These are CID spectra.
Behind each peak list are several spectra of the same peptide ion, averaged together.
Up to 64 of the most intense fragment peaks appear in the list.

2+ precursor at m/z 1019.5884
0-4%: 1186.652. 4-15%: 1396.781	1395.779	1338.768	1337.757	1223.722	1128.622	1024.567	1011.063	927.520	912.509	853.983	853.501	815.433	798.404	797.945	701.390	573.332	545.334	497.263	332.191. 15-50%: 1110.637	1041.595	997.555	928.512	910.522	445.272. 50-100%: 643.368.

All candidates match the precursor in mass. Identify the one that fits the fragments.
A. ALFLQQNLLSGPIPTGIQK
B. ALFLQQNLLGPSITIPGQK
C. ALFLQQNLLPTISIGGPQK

A, i.e. ALFLQQNLLSGPIPTGIQK.

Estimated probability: 99%
Annotation: 332.191 b3; 445.272 b4; 497.263 int. PTGIQ; 545.334 a5; 573.332 b5; 643.368 y6; 701.390 b6; 798.404 b7-NH3; 815.433 b7; 853.501 y8; 853.983 y16^2+; 910.522 y9; 927.520 y17^2+; 928.512 b8; 997.555 y10; 1011.063 prec-NH3^2+; 1024.567 b9-NH3; 1041.595 b9; 1110.637 y11; 1128.622 b10; 1223.722 y12; 1337.757 y13; 1338.768 y13 13C; 1395.779 b13; 1396.781 b13 13C